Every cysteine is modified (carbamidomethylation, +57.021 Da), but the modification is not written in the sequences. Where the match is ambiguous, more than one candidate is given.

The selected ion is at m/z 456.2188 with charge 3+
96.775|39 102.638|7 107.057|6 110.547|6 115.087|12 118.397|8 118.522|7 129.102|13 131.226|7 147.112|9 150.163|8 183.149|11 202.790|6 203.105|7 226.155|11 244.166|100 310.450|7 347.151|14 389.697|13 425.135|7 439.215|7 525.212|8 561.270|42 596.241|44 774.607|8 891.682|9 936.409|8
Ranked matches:
1. ASNHGEPIAMDPK [high, 99%]
Chemical formula: C57H91N17O20S | Explained intensity: 57% | Organism: Bacillus subtilis
Fragment annotation: 147.112 [y1], 244.166 [y2], 561.270 [y5], 596.241 [b6], 347.151 [b7++], 439.215 [b9++], 129.102 [y1-H2O], 226.155 [y2-H2O]

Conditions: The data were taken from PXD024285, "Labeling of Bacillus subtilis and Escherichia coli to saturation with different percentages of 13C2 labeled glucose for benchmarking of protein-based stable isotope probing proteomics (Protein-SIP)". Species listed for the study: Escherichia coli and Bacillus subtilis subsp. subtilis 6051-HGW. Conditions of this sample: strain: ATCC 6051; material: cells; medium: Bacillus minimal medium with glucose; treatment: glucose-2-13C labeling; dose: 0% 13C2 glucose (natural abundance). The protein sample was treated with trypsin for digestion. Instrument = Q Exactive Plus; fragmentation = HCD.